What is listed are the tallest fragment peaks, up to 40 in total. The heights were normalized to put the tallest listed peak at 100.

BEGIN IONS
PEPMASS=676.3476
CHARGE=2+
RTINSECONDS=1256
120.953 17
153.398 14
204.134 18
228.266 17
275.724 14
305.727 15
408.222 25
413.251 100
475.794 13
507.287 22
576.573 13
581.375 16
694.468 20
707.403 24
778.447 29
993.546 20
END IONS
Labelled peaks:
204.134: y2
408.222: y4
507.287: y5
707.403: y7
778.447: y8
993.546: y10
Peptide matches:
1) AGTENTASIVGFGK [90%]
Mods: none | Theoretical neutral mass: 1350.6779 Da | Precursor mass error: +2.0 ppm | Protein: Cysteine desulfurase IscS (nifS, A0A4V1GLZ0) | Protein positions: 235-248 | Protein's organism: Eubacterium maltosivorans

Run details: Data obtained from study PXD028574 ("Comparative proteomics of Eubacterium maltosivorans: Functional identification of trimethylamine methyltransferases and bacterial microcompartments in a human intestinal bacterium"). Sample source (organism): Eubacterium maltosivorans. The sample: material: cells; medium: basal medium with 2.5 g/L peptone and 2.5 g/L yeast extract; time: late exponential phase. The protease here was trypsin. Recorded with HCD fragmentation (instrument: Orbitrap Exploris 480).